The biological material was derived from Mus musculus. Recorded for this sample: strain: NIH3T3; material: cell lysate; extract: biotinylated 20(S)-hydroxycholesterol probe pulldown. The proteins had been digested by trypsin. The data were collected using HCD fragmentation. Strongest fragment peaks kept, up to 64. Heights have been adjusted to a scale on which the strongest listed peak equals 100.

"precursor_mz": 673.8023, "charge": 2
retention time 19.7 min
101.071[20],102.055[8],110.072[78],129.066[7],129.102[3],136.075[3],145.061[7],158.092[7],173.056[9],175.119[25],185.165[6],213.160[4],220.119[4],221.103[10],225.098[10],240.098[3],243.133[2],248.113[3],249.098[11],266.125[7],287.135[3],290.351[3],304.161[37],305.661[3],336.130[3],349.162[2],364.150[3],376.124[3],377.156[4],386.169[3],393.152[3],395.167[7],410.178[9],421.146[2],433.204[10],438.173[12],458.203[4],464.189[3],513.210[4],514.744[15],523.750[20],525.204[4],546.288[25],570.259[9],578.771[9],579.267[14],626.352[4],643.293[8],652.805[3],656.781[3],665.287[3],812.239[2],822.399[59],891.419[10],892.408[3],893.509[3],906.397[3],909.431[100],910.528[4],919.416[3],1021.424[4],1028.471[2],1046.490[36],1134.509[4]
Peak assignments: 175.119 -> y1 +R | 304.161 -> y2 +E | 433.204 -> y3 +E | 546.288 -> y4 +L | 822.399 -> y6 +FE | 909.431 -> y7 +S | 1046.490 -> y8 +H | 523.750 -> y8++ | 173.056 -> b1 +[Carbamyl]-E | 438.173 -> b3 +QH | 525.204 -> b4 +S | 158.092 -> y1-NH3 | 287.135 -> y2-NH3 | 891.419 -> y7-H2O | 892.408 -> y7-NH3 | 1028.471 -> y8-H2O | 514.744 -> y8-H2O++ | 578.771 -> y9-H2O++ | 579.267 -> y9-NH3++ | 421.146 -> b3-NH3 | 145.061 -> a1 | 410.178 -> a3 | 665.287 -> parent-NH3++ | 225.098 -> internal HS | 243.133 -> internal EL | 266.125 -> internal QH | 364.150 -> internal SFE | 101.071 -> imm(Q) | 102.055 -> imm(E) | 110.072 -> imm(H)
ID: [Carbamyl]-EQHSFELEER
Assignment confidence: 90%
Modifications: carbamylation on the N-terminus | Chemical formula: C56H83N17O22 | Theoretical neutral mass: 1345.5899 Da | Precursor error: +0.1 ppm | Cleavages seen: 8 of 9 | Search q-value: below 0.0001 | Organism: Mus musculus | Observed mass: 1345.590 Da | Residues the ladder does not order: F5-E6